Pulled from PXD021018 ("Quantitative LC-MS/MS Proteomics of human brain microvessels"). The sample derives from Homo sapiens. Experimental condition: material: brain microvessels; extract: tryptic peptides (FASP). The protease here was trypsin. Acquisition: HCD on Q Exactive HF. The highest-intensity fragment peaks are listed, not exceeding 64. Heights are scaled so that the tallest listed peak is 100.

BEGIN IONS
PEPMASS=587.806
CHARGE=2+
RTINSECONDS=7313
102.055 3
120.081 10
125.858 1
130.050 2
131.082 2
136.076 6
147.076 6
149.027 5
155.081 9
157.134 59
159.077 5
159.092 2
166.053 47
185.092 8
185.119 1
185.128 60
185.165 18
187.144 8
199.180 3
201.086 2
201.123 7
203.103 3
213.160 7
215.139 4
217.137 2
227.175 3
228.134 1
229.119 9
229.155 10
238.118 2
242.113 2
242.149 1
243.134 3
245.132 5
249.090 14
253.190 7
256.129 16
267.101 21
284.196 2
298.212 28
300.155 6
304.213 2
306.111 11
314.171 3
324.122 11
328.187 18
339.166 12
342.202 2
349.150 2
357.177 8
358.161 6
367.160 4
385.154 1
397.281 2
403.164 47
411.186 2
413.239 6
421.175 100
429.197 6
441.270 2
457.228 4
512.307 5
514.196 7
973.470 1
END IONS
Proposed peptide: AILVDLEPGTM(+15.99)
Confidence: 0.99
Mods: oxidation on M11
Theoretical neutral mass: 1173.5951 Da
Share of listed intensity explained: 80%
Bond coverage: 8 of 10
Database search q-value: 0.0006
Measured neutral mass: 1173.597 Da
Ion assignments: 102.06 is imm E, 131.08 is GT-CO internal, 155.08 is PG internal, 157.13 is a2, 159.08 is GT internal, 166.05 is y1, 185.13 is b2, 185.17 is LV-CO internal, 199.18 is IL-CO internal, 201.12 is DL-CO internal, 203.10 is y2-CH4SO, 213.16 is LV internal, 215.14 is LE-CO internal, 227.18 is IL internal, 229.12 is DL internal, 238.12 is PGT-H2O internal, 243.13 is LE internal, 249.09 is y2-H2O, 256.13 is PGT internal, 267.10 is y2, 298.21 is b3, 306.11 is y3-H2O, 324.12 is y3, 328.19 is LVD internal, 357.18 is y4-CH4SO, 358.16 is DLE internal, 397.28 is b4, 403.16 is y4-H2O, 421.18 is y4, 441.27 is ILVD internal, 457.23 is VDLE internal, 512.31 is b5